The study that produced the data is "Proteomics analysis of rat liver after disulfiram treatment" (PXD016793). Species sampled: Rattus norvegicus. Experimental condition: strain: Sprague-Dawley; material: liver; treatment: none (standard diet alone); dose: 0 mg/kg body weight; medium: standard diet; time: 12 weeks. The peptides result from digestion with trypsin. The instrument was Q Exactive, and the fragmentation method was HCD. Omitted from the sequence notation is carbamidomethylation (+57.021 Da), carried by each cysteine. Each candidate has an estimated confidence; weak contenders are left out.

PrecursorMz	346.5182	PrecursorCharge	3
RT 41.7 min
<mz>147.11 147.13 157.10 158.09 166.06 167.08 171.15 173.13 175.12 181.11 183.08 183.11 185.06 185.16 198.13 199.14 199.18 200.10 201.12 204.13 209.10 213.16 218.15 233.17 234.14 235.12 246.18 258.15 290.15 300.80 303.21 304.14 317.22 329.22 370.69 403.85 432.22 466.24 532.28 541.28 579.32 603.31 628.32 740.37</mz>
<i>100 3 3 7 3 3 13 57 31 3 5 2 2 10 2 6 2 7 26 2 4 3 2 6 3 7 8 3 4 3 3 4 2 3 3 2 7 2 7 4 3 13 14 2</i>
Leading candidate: LSPHALEDR
Conf.: almost certain, 99%
Runners-up: none close
Modifications: none
Elemental formula: C44H72N14O15
Calculated monoisotopic mass: 1036.5302 Da
Cleavages seen: 6 of 8
Organism: Rattus norvegicus
Interpreted peaks: y1 at 175.12; y2 at 290.15; y4 at 532.28; y5 at 603.31; y6 at 740.37; y6 2+ at 370.69; b2 at 201.12; b8 2+ at 432.22; y1-NH3 at 158.09; b2-H2O at 183.11; a2 at 173.13; internal HA-CO at 181.11; internal HA at 209.10; internal PH at 235.12